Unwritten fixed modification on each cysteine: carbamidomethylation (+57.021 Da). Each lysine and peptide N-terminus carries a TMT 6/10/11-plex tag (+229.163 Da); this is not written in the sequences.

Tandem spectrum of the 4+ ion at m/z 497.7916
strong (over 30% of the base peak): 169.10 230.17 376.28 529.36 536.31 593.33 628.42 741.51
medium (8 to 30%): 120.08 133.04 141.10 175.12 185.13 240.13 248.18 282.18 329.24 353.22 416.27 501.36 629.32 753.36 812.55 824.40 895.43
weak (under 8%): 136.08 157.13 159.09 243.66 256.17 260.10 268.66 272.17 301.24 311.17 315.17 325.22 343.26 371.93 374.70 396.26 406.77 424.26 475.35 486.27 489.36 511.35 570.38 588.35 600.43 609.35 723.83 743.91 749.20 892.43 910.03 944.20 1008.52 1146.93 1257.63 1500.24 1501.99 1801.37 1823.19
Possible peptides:
  VSLVLAPALAACGCK - 0.99
Modified residues: only the fixed ones; Chemical formula: C82[13C]8H156N20[15N]2O23S2; Monoisotopic mass: 1987.1364 Da; Error: +0.4 ppm; Matched intensity: 81%; Bonds covered: 13 of 14; Protein match: Thymidine phosphorylase (TYMP, P19971); Protein positions: 125-139; Observed mass: 1987.137 Da
Fragment ions: [(376.28, "y1+ +K"), (536.31, "y2+ +C"), (268.66, "y2++"), (593.33, "y3+ +G"), (753.36, "y4+ +C"), (824.40, "y5+ +A"), (895.43, "y6+ +A"), (1008.52, "y7+ +L"), (329.24, "b1+ +V"), (416.27, "b2+ +S"), (529.36, "b3+ +L"), (628.42, "b4+ +V"), (741.51, "b5+ +L"), (812.55, "b6+ +A"), (511.35, "b3-H2O+"), (301.24, "a1+"), (501.36, "a3+"), (600.43, "a4+"), (141.10, "int(AP-CO)"), (157.13, "int(LA-CO)"), (169.10, "int(AP)"), (185.13, "int(LA)"), (240.13, "int(APA)"), (256.17, "int(ALA)"), (282.18, "int(LAP)"), (353.22, "int(LAPA)"), (424.26, "int(PALAA)"), (133.04, "immonium C(cam)"), (230.17, "whole tag")]

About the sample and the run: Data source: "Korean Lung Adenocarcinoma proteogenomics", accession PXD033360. The sample originates from Homo sapiens. Sample details: material: lung tissue; clinical group: never-smoker lung adenocarcinoma without EGFR or ALK alteration; extract: tryptic peptides, high-pH reversed-phase fraction, global proteome; fraction: 9. The proteins had been digested by trypsin. How were the spectra acquired? On Q Exactive, using HCD.